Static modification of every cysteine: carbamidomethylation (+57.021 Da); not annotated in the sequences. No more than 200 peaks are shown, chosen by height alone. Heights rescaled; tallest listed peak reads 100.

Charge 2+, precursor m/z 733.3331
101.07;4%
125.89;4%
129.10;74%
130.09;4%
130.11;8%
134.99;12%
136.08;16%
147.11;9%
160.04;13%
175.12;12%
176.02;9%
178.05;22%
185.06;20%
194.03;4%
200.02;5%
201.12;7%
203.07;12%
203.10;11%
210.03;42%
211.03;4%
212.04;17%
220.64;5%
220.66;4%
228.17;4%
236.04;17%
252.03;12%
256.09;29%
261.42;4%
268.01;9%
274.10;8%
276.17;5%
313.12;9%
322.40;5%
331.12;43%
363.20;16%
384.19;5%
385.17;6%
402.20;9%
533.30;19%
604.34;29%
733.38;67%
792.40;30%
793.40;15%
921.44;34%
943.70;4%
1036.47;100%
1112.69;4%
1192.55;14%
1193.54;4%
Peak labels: y1 175.12; y2 276.17; y3 363.20; y5 533.30; y6 604.34; y8 792.40; y9 921.44; y10 1036.47; y12 1192.55; b2 203.07; b3 274.10; b4 331.12; b2-18 185.06; b3-18 256.09; b4-18 313.12; int LS 201.12
Peptide call: DSAGVDEGMAGLSTR
Estimated confidence: secure, 99%
Modifications: none | Formula: C57H96N18O25S | Monoisotopic mass: 1464.6515 Da | Precursor mass error: +0.1 ppm | Intensity explained: 47% | Precursor neutral mass: 1464.652 Da

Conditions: The peptides come from proteins digested with trypsin. Instrument: Orbitrap Fusion. Fragment m/z values are singly charged equivalents where a charge could be assigned, and as recorded otherwise.